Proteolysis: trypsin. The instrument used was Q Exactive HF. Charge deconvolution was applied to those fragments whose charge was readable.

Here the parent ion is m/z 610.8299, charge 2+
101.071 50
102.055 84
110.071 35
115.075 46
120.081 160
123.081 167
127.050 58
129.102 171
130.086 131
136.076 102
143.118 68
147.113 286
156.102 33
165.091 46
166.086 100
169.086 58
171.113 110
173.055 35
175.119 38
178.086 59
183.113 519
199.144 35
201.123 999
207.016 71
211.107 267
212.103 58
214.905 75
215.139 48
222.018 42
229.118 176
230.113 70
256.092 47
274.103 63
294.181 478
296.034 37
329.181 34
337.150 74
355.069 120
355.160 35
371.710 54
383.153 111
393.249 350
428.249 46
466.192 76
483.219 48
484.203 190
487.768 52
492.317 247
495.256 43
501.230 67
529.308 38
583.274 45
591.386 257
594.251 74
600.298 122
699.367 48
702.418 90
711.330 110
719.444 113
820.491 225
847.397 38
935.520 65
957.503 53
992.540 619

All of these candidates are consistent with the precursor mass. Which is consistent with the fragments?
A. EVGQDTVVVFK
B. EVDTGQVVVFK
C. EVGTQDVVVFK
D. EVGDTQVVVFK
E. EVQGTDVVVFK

(D)
b and y ions matched in the spectrum: 8 for A, 8 for B, 8 for C, 10 for D and 7 for E.

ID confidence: 99%
Fragment matches: imm(Q) at 101.071 | a1 at 102.055 | imm(F) at 120.081 | y1-H2O at 129.102 | y1-NH3 at 130.086 | y1 at 147.113 | internal GD at 173.055 | internal VV at 199.144 | a2 at 201.123 | b2-H2O at 211.107 | internal TQ-H2O at 212.103 | b2 at 229.118 | internal TQ at 230.113 | internal GDT-H2O at 256.092 | internal GDT at 274.103 | y2 at 294.181 | internal TQV at 329.181 | b4-H2O at 383.153 | y3 at 393.249 | internal TQVV at 428.249 | b5-H2O at 484.203 | y9-H2O²⁺ at 487.768 | y4 at 492.317 | y5 at 591.386 | y6-NH3 at 702.418 | b7-H2O at 711.330 | y6 at 719.444 | y7 at 820.491 | y8 at 935.520 | y9 at 992.540